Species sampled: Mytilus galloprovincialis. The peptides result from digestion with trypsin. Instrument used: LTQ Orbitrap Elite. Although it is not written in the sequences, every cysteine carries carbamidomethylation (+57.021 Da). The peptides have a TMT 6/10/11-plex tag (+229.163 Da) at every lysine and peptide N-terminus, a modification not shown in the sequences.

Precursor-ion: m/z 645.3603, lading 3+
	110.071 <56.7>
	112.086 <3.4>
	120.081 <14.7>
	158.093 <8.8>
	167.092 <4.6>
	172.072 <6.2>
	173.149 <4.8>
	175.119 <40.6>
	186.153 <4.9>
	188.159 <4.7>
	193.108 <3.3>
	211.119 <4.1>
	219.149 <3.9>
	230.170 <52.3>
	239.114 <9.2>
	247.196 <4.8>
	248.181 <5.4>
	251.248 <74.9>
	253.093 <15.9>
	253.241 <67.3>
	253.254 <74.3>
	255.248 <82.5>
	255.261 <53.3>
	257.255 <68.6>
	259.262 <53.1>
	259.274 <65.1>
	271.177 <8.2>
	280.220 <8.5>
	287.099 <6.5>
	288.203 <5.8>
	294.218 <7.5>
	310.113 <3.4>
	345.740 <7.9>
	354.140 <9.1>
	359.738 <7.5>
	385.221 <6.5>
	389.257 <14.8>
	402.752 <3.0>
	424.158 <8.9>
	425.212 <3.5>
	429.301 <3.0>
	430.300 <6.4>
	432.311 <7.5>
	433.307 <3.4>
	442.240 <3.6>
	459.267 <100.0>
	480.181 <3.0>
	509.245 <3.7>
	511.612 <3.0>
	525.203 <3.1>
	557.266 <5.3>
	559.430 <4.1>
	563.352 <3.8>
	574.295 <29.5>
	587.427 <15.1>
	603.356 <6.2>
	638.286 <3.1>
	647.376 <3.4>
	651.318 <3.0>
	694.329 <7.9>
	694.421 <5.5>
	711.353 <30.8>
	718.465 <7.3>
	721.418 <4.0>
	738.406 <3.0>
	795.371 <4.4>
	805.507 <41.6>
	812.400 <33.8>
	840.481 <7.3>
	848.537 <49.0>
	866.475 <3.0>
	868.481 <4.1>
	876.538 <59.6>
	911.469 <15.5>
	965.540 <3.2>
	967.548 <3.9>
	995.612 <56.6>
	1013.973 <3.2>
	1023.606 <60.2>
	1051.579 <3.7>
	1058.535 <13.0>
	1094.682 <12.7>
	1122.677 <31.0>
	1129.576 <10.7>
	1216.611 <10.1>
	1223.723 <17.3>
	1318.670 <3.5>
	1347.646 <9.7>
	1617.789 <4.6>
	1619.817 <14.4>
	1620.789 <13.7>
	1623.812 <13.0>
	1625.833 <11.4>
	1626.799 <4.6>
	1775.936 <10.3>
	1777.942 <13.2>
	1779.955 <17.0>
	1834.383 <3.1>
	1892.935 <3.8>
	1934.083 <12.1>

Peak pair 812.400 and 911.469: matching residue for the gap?
The interval measures 99.069 and matches valine (V), residue mass 99.068.

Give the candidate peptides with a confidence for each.
KMSAFVTHDGNLR
Estimated probability: 99%

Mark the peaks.
y(1) +R 175.12 | y(2) +L 288.20 | y(4) +GN 459.27 | y(5) +D 574.30 | y(6) +H 711.35 | y(7) +T 812.40 | y(8) +V 911.47 | y(9) +F 1058.54 | y(10) +A 1129.58 | y(11) +S 1216.61 | y(12) +M 1347.65 | b(1) +K 587.43 | b(1) 2+ 294.22 | b(2) +M 718.47 | b(2) 2+ 359.74 | b(3) +S 805.51 | b(4) +A 876.54 | b(5) +F 1023.61 | b(6) +V 1122.68 | b(7) +T 1223.72 | b(9) 2+ +HD 738.41 | y(1)-NH3 158.09 | y(2)-NH3 271.18 | y(3)-NH3 385.22 | y(4)-NH3 442.24 | y(5)-NH3 557.27 | y(6)-NH3 694.33 | y(7)-NH3 795.37 | b(7)-H2O 2+ 603.36 | a(1) 559.43 | a(4) 848.54 | a(5) 995.61 | a(6) 1094.68 | int. DGN 287.10 | int. HDG 310.11 | int. THD 354.14 | int. HDGN 424.16 | imm(H) 110.07 | imm(R-NH3) 112.09 | imm(F) 120.08 | intact tag 230.17

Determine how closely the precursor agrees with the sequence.
Theory gives m/z 645.3609; the error is then -1.0 ppm.

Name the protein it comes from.
Vitellinogen open beta-sheet domain-containing protein (MGAL_10B011716, A0A8B6HL13), residues 1550 to 1562; it is shared, with other genes numbering 1.

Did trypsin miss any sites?
The sequence shows 1: after K1.